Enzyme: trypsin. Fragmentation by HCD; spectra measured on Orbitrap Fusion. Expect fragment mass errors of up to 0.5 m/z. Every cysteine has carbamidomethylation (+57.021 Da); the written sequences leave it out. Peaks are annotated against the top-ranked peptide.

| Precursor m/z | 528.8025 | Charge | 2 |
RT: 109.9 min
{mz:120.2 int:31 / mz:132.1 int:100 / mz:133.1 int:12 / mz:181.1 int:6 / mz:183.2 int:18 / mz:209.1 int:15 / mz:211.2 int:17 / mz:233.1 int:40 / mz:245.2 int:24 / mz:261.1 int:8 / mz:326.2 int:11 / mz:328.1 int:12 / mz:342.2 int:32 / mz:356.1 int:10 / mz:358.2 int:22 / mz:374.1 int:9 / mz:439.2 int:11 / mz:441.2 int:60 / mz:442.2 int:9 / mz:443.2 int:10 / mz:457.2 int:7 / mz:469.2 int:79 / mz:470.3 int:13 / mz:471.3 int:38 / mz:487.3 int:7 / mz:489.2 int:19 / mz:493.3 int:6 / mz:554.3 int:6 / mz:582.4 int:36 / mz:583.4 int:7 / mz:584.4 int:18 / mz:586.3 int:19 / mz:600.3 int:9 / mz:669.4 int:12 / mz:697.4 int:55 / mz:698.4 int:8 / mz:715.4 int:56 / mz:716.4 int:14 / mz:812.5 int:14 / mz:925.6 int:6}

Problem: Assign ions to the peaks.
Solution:
132.1 → y1+ +L
245.2 → y2+ +L
342.2 → y3+ +P
457.2 → y4+ +D
374.1 → b3+ +EPF
487.3 → b4+ +I
600.3 → b5+ +L
715.4 → b6+ +D
925.6 → b8+ +PL
439.2 → y4-H2O+
209.1 → b2-H2O+
356.1 → b3-H2O+
469.2 → b4-H2O+
582.4 → b5-H2O+
697.4 → b6-H2O+
812.5 → b7+ or y7-H2O+
120.2 → immonium F
470.3 → b4-H2O+ isotope
698.4 → b6-H2O+ isotope
716.4 → b6+ isotope

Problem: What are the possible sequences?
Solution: EPFILDPLL - very strong, 99%

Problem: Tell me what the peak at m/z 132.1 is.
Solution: The annotation at m/z 132.1 is y1+, which stands for the last residue (L), charge 1+.

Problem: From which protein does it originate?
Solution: Lipoprotein (KEC54_10150, A0A1P8QVV4), residues 108 to 116.